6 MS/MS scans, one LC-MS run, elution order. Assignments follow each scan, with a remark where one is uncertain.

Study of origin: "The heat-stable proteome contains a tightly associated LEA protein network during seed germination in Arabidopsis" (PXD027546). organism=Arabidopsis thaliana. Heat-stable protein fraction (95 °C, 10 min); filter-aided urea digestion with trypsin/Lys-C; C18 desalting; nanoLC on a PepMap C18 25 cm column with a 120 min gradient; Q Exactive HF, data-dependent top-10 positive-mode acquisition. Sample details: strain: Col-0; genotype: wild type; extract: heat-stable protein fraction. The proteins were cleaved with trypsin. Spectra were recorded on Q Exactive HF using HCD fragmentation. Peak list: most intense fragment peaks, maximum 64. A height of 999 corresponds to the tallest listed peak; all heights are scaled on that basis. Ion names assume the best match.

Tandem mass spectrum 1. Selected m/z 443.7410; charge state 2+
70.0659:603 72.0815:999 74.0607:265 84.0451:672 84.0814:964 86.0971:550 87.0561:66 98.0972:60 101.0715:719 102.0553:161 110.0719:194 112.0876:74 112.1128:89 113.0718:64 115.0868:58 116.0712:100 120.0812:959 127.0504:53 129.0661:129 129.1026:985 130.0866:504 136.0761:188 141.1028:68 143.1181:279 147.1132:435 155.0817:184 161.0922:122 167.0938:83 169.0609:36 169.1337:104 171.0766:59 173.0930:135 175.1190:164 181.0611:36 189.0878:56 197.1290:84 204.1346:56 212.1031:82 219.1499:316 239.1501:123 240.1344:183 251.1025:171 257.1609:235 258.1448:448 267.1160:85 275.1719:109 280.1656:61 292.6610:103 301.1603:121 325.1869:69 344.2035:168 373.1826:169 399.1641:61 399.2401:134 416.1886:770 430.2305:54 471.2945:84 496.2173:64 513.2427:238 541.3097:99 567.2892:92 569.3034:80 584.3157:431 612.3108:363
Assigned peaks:
70.0659: imm(P)
72.0815: imm(V)
74.0607: imm(T)
84.0451: imm(Q-NH3)
84.0814: imm(K-NH3)
101.0715: imm(Q)
112.0876: imm(R-NH3)
129.1026: y1-H2O
130.0866: y1-NH3
147.1132: y1
257.1609: y2-H2O
258.1448: y2-NH3
275.1719: y2
301.1603: b2
325.1869: PVQ internal
399.1641: b3-NH3
416.1886: b3
471.2945: y4
496.2173: b4-NH3
513.2427: b4
584.3157: a5
612.3108: b5
Peptide call: (carb)-TRDPVQK
Probability: 0.85
Elemental formula: C36H63N13O13
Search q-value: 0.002
From protein: Late embryogenesis abundant protein 46 (LEA46, Q9FG31)
Residues: 35-41
Observed mass: 885.467 Da

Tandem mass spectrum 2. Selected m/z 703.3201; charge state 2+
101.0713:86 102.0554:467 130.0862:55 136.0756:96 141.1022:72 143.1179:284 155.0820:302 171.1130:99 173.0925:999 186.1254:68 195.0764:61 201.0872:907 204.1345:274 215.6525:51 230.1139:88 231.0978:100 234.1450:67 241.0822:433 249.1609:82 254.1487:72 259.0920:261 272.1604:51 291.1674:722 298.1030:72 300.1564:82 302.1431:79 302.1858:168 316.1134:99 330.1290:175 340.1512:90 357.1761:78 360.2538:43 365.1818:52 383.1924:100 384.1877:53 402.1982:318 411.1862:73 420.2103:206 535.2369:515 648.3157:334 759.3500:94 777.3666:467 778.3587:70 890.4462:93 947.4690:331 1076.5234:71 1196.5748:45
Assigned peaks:
102.0554: imm(E)
143.1179: GI-CO internal
171.1130: GI internal
173.0925: a2
186.1254: y1-H2O
201.0872: b2
204.1345: y1
231.0978: EE-CO internal
241.0822: EE-H2O internal
259.0920: EE internal
291.1674: y2
298.1030: EEG-H2O internal
300.1564: EGI internal
316.1134: EEG internal
330.1290: b3
402.1982: y3-H2O
420.2103: y3
535.2369: y4
648.3157: y5
759.3500: y6-H2O
777.3666: y6
890.4462: y7
947.4690: y8
1076.5234: y9
Peptide call: AEEEGIEIDESK(cam)
Probability: 0.60
Lower-ranked matches: AEEEGIEIDE(cam)SK, 0.15
The doubt is over which residue is modified.
Observed mass: 1404.626 Da

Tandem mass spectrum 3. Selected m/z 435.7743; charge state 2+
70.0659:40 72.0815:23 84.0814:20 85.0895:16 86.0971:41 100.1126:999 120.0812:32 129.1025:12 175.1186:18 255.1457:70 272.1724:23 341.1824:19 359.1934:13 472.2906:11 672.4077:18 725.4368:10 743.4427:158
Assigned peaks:
70.0659: imm(P)
72.0815: imm(V)
86.0971: imm(L/I)
175.1186: y1
255.1457: y2-NH3
272.1724: y2
472.2906: y4
672.4077: y6
Peptide call: VVLSVTPR
Probability: 0.55
Lower-ranked matches: SLVVISPR, 0.25
More than one sequence is compatible with the scan.
Observed mass: 869.534 Da

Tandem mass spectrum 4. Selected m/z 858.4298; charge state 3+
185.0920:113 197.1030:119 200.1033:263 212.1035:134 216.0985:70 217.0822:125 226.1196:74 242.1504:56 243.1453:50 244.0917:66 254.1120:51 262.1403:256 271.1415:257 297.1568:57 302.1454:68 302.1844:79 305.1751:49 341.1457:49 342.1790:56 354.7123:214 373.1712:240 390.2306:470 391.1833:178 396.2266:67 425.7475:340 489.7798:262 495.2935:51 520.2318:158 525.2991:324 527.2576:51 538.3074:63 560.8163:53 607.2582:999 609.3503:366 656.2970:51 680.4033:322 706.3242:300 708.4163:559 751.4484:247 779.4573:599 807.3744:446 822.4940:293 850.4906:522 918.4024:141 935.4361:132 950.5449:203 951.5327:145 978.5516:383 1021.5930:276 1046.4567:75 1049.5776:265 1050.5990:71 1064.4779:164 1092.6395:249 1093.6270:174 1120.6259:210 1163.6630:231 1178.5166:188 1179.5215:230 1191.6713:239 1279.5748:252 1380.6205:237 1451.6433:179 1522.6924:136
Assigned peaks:
197.1030: b2-NH3
200.1033: AQ internal
212.1035: PGG internal
216.0985: TN internal
217.0822: SE internal
242.1504: GLA internal
244.0917: NE internal
262.1403: y2
271.1415: AAQ internal
305.1751: b7^2+
342.1790: AAQA internal
354.7123: b8^2+
373.1712: y3-H2O
390.2306: b9^2+
391.1833: y3
396.2266: PGGLA internal
425.7475: b10^2+
489.7798: b11^2+
495.2935: PGGLAV internal
520.2318: y4
525.2991: b12^2+
538.3074: b6
560.8163: b13^2+
607.2582: y5
609.3503: b7
706.3242: y6
708.4163: b8
779.4573: b9
807.3744: y7
822.4940: a10
850.4906: b10
918.4024: y8-NH3
935.4361: y8
978.5516: b11
1021.5930: a12
1046.4567: y9-H2O
1049.5776: b12
1064.4779: y9
1120.6259: b13
1163.6630: a14
1178.5166: y10
1179.5215: y10 isotope
1191.6713: b14
1279.5748: y11
1380.6205: y12
1451.6433: y13
1522.6924: y14
Peptide call: GRPGGLAVAAQAAATTNEQTVSEEDK isolated at M+2
Probability: 0.99
Elemental formula: C105H175N33O42
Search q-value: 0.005
Observed mass: 2572.268 Da (M+2 peak)

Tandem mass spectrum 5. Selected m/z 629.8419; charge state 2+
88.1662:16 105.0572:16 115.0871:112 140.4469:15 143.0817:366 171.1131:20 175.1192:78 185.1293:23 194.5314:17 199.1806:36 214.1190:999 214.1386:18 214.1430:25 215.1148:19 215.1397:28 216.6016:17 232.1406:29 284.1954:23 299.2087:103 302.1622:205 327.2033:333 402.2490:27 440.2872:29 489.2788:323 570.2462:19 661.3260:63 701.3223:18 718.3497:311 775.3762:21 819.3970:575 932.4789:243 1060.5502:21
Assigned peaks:
115.0871: a1
143.0817: b1
171.1131: GI internal
175.1192: y1
185.1293: AL internal
214.1190: b2
215.1148: y2-NH3
215.1397: IT internal
232.1406: y2
299.2087: a3
327.2033: b3
402.2490: y4
440.2872: b4
489.2788: y5
661.3260: y7
701.3223: y8-NH3
718.3497: y8
819.3970: y9
932.4789: y10
Peptide call: (carb)-VALITGGDSGIGR
Probability: 0.85
Elemental formula: C52H91N17O19
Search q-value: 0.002
Observed mass: 1257.669 Da

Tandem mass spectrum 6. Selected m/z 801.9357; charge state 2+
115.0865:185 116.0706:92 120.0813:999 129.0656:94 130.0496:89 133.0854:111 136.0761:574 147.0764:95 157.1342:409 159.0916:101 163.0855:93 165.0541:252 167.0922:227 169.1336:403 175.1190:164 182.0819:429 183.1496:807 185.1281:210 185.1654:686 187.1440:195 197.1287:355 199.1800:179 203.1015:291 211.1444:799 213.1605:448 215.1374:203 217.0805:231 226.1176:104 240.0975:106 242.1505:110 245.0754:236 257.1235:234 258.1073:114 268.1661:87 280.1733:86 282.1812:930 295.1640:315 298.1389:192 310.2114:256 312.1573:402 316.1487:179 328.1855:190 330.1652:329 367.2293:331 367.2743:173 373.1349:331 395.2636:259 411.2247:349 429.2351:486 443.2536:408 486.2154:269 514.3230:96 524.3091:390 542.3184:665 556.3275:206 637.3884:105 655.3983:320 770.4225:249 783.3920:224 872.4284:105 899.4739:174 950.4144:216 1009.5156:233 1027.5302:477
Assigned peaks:
136.0761: imm(Y)
182.0819: y1
185.1654: a2
213.1605: b2
282.1812: PLA internal
295.1640: y2
298.1389: VDT-H2O internal
312.1573: DTL-H2O internal
316.1487: VDT internal
328.1855: b3
330.1652: DTL internal
373.1349: DEQ internal
395.2636: PLAI internal
411.2247: b4-H2O
429.2351: b4
514.3230: a5
524.3091: b5-H2O
542.3184: b5
637.3884: b6-H2O
655.3983: b6
770.4225: b7
899.4739: b8
1009.5156: b9-H2O
1027.5302: b9
Peptide call: IVDTLIDEQPLAIY
Probability: 0.99
Elemental formula: C74H119N15O24
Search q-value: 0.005
Observed mass: 1601.857 Da